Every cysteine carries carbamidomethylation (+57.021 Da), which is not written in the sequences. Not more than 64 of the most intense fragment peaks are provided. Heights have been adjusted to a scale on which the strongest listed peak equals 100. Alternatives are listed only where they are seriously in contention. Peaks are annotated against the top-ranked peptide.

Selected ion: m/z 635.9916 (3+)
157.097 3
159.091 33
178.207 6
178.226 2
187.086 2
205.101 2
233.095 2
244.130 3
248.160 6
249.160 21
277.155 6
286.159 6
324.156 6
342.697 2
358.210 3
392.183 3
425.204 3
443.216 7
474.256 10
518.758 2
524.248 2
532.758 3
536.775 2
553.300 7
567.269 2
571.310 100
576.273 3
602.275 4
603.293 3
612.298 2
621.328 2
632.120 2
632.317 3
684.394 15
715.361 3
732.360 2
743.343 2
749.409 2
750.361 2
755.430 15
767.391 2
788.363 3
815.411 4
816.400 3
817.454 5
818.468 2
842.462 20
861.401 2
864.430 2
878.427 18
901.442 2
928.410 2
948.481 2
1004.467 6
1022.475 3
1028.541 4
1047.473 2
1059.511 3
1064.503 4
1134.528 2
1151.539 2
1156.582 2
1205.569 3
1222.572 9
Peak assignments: 248.160 y2 +TK | 474.256 y4 +PE | 571.310 y5 +P | 286.159 y5 2+ | 684.394 y6 +L | 342.697 y6 2+ | 755.430 y7 +A | 842.462 y8 +S | 1028.541 y9 +W | 815.411 y14 2+ | 277.155 b2 +YL | 392.183 b3 +D | 621.328 b5 +KT | 750.361 b6 +E | 878.427 b7 +Q | 1064.503 b8 +W | 532.758 b8 2+ | 1151.539 b9 +S | 576.273 b9 2+ | 1222.572 b10 +A | 553.300 y5-H2O | 732.360 b6-H2O | 861.401 b7-NH3 | 1047.473 b8-NH3 | 524.248 b8-NH3 2+ | 567.269 b9-H2O 2+ | 249.160 a2 | 244.130 int DK | 324.156 int PPE | 425.204 int PPET | 159.091 W immonium
Possible peptides: {"YLDKTEQWSALPPETK": "very high, 99%"}
Error: +0.5 ppm
Share of listed intensity explained: 77%
Neutral mass: 1904.953 Da
Stretches of unproven order: Y1-L2, K4-T5, P13-E14, T15-K16

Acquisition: Biological source: Macaca mulatta. Conditions of this sample: material: depleted plasma; health: cortical injury of primary motor cortex; time: 14 days after injury (before second infusion). The protease here was trypsin. These are HCD spectra acquired on Orbitrap Fusion Lumos.